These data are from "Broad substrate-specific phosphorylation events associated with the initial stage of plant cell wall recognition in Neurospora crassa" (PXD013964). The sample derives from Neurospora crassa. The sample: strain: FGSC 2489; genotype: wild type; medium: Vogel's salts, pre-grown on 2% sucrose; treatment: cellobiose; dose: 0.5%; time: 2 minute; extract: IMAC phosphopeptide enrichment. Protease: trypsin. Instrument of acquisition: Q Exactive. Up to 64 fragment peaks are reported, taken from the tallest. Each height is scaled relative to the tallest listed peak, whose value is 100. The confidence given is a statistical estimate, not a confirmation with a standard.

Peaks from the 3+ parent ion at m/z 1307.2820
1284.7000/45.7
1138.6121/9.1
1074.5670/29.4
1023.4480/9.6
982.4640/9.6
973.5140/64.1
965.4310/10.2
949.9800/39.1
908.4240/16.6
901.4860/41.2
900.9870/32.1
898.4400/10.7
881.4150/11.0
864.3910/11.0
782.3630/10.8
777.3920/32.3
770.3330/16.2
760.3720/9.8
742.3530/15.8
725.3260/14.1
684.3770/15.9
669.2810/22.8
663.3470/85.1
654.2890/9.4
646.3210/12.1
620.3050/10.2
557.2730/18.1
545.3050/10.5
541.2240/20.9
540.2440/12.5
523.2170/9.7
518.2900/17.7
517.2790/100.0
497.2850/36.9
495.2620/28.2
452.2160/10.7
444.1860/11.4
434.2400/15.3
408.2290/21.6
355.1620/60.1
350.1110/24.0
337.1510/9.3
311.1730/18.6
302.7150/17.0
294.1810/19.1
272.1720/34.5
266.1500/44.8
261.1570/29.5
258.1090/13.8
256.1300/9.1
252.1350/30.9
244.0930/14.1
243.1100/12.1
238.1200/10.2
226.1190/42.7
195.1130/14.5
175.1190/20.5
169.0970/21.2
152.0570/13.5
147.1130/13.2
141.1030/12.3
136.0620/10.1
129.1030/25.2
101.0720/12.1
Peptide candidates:
* SNQNLNAGVTPAADADQPQEPPAPAT(ph)PITPVNPASFNK (prob. 90%)
Molecular formula: C166H260N47O61P; Theoretical neutral mass: 3918.8425 Da; Share of listed intensity explained: 63%; Cleavages seen: 14 of 37; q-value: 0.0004; Neutral mass: 3918.824 Da
Identified fragments:
imm Q: 101.0720
y1-H2O: 129.1030
y1: 147.1130
int. PAS-H2O: 238.1200
int. NAG: 243.1100
int. PAS: 256.1300
int. AAD: 258.1090
y2: 261.1570
int. PPA: 266.1500
int. PVN: 311.1730
int. PQE-H2O: 337.1510
int. PAT(ph): 350.1110
int. PQE: 355.1620
y3: 408.2290
int. PPAPA: 434.2400
b4: 444.1860
int. PQEP: 452.2160
y4: 495.2620
b5-NH3: 540.2440
int. PAADAD: 541.2240
b5: 557.2730
int. PQEPPA: 620.3050
y6-NH3: 646.3210
b6-NH3: 654.2890
y6: 663.3470
y13-H3PO4²⁺: 684.3770
b7-NH3: 725.3260
b7: 742.3530
y7-NH3: 760.3720
y7: 777.3920
b9-NH3: 881.4150
b9: 898.4400
y18-H3PO4²⁺: 900.9870
y18-H3PO4²⁺ isotope: 901.4860
y18²⁺: 949.9800
y9: 973.5140
b10-NH3: 982.4640
y10: 1074.5670
y12: 1284.7000